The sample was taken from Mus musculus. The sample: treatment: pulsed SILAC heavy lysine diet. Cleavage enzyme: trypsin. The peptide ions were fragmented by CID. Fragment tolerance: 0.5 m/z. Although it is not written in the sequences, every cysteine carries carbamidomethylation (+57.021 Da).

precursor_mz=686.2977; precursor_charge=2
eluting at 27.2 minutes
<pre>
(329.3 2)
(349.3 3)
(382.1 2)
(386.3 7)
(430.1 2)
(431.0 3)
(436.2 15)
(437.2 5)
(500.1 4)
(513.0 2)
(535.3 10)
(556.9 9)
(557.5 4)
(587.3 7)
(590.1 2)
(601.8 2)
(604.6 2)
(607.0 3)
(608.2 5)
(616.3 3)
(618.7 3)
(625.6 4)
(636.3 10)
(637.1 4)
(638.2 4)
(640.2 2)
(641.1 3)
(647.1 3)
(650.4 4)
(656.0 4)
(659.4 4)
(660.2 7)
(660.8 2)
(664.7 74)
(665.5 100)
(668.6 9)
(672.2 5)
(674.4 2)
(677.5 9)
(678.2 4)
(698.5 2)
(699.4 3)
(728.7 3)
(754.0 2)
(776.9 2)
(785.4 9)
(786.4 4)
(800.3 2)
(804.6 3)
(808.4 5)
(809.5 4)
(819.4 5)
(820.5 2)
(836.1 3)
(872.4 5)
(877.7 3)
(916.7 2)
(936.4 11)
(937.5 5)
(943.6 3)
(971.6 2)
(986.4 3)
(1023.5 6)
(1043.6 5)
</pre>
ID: (carb)-GGGGGGGGSSYVSSSR (probable, 90%)
Precursor mass error: -0.2 ppm
Bonds covered: 8 of 15
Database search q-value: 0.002
Species: Mus musculus
Precursor neutral mass: 1370.581 Da
Peaks accounted for: 349.3 y3 | 436.2 y4 | 437.2 y4 iso1 | 500.1 b8 | 535.3 y5 | 587.3 b9 | 636.3 y15^2 | 674.4 b10 | 677.5 parent-H2O^2 | 698.5 y6 | 785.4 y7 | 786.4 y7 iso1 | 819.4 b11-H2O | 820.5 b11-H2O iso1 | 872.4 y8 | 936.4 b12 | 937.5 b12 iso1 | 986.4 y10 | 1023.5 b13